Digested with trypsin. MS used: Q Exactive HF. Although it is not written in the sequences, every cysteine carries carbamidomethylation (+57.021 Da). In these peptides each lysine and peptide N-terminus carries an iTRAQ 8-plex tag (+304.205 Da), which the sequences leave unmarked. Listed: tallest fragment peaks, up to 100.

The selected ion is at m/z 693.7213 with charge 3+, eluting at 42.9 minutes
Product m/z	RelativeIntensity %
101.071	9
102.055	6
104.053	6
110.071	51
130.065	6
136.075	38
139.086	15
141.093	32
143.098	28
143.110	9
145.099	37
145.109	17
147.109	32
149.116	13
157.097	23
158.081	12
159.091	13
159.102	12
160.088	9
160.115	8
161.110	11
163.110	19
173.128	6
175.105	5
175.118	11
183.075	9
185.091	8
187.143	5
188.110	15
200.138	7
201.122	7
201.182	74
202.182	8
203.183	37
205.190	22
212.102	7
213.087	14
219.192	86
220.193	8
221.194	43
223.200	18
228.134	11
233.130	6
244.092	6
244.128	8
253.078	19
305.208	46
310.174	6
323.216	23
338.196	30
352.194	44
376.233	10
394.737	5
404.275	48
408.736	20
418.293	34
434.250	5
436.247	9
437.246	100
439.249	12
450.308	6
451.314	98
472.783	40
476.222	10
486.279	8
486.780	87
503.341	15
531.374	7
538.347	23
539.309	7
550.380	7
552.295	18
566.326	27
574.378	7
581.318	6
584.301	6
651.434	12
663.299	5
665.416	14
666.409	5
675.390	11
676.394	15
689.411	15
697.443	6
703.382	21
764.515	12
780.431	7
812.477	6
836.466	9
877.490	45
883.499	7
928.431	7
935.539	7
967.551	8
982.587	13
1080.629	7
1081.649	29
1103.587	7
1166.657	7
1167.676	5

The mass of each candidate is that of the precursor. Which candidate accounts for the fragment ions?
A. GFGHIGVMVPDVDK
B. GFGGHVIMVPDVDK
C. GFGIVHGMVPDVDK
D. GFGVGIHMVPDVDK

A, i.e. GFGHIGVMVPDVDK. Number of matched b and y ions: 13 for A, 9 for B, 9 for C and 9 for D.

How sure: very strong
Assigned peaks:
ion	m/z
b6^2	437.246
y1	451.314
b7^2	486.780
imm(H)	110.071
y5	877.490
b4^2	352.194
b3	566.326
b4	703.382
b5^2	408.736
b8^2	552.295
y3	665.416
y5^2	439.249
a4	675.390
y4	780.431
b8	1103.587
imm(M)	104.053